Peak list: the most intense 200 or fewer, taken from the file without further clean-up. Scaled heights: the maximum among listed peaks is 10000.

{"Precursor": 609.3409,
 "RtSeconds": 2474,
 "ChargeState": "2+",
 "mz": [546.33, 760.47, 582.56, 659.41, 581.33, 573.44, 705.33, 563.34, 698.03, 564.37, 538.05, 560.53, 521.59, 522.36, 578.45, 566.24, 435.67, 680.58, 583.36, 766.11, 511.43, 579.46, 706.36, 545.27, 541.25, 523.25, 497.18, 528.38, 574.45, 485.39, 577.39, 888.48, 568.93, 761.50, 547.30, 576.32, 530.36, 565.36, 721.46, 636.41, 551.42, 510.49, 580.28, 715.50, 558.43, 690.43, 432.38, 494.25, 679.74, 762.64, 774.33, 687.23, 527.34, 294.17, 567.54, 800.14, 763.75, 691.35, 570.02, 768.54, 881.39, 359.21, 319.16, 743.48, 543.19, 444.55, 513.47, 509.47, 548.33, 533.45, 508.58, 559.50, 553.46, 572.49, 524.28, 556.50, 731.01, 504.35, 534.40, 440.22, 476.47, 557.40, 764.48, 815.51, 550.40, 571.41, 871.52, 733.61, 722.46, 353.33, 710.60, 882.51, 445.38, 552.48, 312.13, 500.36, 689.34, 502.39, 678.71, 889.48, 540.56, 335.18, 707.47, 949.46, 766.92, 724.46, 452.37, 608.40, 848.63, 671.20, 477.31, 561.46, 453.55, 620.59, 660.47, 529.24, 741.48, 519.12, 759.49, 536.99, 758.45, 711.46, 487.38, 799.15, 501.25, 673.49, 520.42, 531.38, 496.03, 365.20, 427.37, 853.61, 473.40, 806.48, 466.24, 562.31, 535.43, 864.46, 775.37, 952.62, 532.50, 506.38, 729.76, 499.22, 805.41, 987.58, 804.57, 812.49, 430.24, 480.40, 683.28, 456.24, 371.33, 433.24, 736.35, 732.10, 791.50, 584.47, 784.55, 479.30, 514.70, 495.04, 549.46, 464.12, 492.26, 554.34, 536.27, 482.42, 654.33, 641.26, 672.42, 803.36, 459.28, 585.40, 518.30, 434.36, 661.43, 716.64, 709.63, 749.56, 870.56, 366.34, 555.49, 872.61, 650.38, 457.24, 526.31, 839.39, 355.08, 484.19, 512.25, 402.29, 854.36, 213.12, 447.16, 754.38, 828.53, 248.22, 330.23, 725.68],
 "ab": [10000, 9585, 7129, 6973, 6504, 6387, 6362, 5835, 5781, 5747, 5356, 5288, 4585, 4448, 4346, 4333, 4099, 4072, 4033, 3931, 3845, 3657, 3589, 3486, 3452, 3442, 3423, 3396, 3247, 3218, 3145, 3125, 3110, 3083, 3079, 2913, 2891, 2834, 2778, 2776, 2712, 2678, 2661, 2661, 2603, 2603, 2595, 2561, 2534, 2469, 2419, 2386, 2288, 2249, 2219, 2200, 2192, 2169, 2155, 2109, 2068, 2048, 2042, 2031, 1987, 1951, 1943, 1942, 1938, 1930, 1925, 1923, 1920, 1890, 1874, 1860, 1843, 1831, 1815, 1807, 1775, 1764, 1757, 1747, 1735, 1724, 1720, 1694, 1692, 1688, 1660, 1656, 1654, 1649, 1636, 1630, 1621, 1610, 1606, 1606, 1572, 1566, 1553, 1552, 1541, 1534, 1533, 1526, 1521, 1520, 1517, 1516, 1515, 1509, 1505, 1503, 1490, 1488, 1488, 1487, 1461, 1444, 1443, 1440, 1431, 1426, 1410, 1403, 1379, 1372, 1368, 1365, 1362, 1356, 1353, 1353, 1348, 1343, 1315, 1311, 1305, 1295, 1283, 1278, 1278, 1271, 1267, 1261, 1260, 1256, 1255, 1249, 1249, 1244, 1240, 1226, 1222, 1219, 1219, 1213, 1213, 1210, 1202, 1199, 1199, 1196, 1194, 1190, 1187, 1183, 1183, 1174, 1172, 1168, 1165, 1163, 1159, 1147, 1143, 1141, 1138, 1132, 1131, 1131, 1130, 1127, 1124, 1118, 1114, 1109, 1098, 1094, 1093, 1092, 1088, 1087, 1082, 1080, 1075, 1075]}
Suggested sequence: ETVQTLNLATK, very high
Chemical formula: C52H92N14O19; Calculated mass: 1216.6663 Da; Backbone bonds with an ion: 8 of 10; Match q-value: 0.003; Organism: Trypanosoma cruzi; Neutral mass: 1216.667 Da
Fragment ions:
546.33 y5
760.47 y7
659.41 y6
888.48 y8
761.50 y7 isotope
547.30 y5 isotope
432.38 y4
319.16 y3
440.22 b4-H2O
312.13 b3-H2O
889.48 y8 isotope
660.47 y6 isotope
987.58 y9
213.12 b2-H2O
248.22 y2
330.23 b3

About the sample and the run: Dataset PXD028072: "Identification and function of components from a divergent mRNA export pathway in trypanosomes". The sample was taken from Trypanosoma cruzi Dm28c. Experimental condition: strain: Dm28c; treatment: pull-down bait TcSub2. Protein cleavage by trypsin. Mass spectrometer: LTQ Orbitrap XL ETD. Fragment m/z values are accurate only to about 0.5.